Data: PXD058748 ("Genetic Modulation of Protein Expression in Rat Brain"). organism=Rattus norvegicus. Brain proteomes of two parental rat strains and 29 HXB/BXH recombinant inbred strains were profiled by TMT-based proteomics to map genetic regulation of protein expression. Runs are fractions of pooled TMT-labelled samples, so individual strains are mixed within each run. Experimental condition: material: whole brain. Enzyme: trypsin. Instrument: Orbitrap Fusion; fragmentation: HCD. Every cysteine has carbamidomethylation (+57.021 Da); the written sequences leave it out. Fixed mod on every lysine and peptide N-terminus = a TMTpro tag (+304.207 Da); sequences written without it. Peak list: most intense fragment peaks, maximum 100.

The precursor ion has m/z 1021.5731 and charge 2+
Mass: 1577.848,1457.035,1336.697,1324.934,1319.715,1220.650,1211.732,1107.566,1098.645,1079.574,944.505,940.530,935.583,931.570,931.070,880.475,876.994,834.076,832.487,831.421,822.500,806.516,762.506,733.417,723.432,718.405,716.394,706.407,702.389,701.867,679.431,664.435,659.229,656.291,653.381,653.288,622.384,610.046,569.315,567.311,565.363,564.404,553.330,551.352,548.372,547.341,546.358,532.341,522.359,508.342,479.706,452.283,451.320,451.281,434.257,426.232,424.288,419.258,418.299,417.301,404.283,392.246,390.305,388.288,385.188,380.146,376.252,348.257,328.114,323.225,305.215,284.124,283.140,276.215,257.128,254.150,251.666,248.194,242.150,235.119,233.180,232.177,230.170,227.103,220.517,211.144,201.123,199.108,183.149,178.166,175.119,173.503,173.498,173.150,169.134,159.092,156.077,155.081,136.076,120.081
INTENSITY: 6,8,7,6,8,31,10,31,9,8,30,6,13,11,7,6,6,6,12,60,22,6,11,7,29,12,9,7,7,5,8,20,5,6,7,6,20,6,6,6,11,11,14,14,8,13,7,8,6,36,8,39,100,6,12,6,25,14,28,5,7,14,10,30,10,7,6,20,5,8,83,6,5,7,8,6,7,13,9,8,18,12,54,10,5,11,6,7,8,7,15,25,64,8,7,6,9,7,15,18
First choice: FTYDLYLVTNGK
How sure: 0.99
Competing matches: none
Precursor mass error: -3.2 ppm | Matched intensity: 44% | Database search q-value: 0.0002 | Order taken from the database: none
Labelled peaks: 120.081 (F immonium), 136.076 (Y immonium), 305.215 (intact tag), 380.146 (TYD internal), 424.288 (a(1)), 451.320 (y(1)), 452.283 (b(1)), 508.342 (y(2)), 553.330 (b(2)), 622.384 (y(3)), 706.407 (y(4)-NH3), 716.394 (b(3)), 723.432 (y(4)), 822.500 (y(5)), 831.421 (b(4)), 935.583 (y(6)), 944.505 (b(5)), 1079.574 (a(6)), 1098.645 (y(7)), 1107.566 (b(6)), 1211.732 (y(8)), 1220.650 (b(7)), 1319.715 (b(8))